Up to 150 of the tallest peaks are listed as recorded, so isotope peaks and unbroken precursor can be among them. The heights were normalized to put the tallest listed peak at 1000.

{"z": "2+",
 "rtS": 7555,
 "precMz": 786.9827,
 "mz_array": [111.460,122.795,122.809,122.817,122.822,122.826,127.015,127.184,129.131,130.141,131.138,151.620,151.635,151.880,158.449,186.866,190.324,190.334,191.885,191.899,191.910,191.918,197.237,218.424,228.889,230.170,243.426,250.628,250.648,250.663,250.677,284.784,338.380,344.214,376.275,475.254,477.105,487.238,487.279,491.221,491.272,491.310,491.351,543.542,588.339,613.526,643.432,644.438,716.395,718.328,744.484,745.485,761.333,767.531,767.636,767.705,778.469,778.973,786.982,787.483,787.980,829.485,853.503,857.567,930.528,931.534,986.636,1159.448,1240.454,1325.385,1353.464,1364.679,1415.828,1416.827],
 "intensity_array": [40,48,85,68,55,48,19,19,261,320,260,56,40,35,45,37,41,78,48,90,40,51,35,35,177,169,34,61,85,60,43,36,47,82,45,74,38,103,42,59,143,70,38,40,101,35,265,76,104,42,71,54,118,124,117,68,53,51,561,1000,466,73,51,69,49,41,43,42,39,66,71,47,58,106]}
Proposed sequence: (+229.16)-NMLQLTPLGK(+229.16)
Conf.: firm
Modified residues: a TMT 6/10/11-plex tag on the N-terminus and a TMT 6/10/11-plex tag on K10
Molecular formula: C65[13C]8H127N15[15N]2O18S
Precursor error: +2.1 ppm
Share of listed intensity explained: 58%
Backbone bonds with an ion: 7 of 9
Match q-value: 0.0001
Source protein: MarR family transcriptional regulator (BWR10_03455, A0A0E3D1S0)
Protein positions: 92-101
Neutral mass: 1571.951 Da
Order taken from the database: P7-G9
Identified fragments: reporter ion 129.131, reporter ion 130.141, reporter ion 131.138, intact tag 230.170, b1 344.214, y1 376.275, b2 475.254, b3 588.339, y4 643.432, y4 isotope 644.438, b4 716.395, y5 744.484, y5 isotope 745.485, prec-NH3++ 778.469, prec-NH3++ isotope 778.973, prec++ 786.982, prec++ isotope 787.483, prec++ 2nd isotope 787.980, b5 829.485, y6 857.567, b6 930.528, b6 isotope 931.534

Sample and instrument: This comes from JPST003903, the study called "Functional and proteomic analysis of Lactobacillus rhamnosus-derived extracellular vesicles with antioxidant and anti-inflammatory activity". Source species: Lacticaseibacillus rhamnosus. Recorded for this sample: strain: BS-Pro-8 (KCTC 15876BP); material: bacterial vesicles (extracellular vesicles and cell-derived vesicles, pooled); method: TMT 6-plex, nano-LC C18, Orbitrap Exploris 480; tmt channels: extracellular vesicles and cell-derived vesicles. Peptides were produced with trypsin as the protease. Fragmentation | HCD.